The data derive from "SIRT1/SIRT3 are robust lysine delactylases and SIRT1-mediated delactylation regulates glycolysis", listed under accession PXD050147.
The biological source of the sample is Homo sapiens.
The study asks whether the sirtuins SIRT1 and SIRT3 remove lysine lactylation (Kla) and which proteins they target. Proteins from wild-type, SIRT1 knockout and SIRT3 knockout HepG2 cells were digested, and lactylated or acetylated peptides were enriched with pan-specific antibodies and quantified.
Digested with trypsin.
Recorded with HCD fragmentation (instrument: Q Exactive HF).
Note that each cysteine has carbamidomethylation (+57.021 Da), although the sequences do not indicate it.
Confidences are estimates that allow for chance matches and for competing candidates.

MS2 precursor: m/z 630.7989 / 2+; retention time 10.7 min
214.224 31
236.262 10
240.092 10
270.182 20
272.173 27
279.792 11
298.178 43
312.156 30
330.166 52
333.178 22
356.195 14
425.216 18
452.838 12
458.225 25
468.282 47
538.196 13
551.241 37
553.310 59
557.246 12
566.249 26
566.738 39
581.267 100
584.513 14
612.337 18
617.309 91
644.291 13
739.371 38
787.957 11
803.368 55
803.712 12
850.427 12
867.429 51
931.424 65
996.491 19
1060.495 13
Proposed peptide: K[Lactyl]EQGEPM[Oxidation]TPR - low, 40% / something else - low, 60%
Marked peaks: 272.173 = y2, 617.309 = y5, 803.368 = y7, 931.424 = y8, 330.166 = b2, 458.225 = b3, 644.291 = b5, 356.195 = y3-NH3, 553.310 = y5-CH4SO, 739.371 = y7-CH4SO, 867.429 = y8-CH4SO, 312.156 = b2-H2O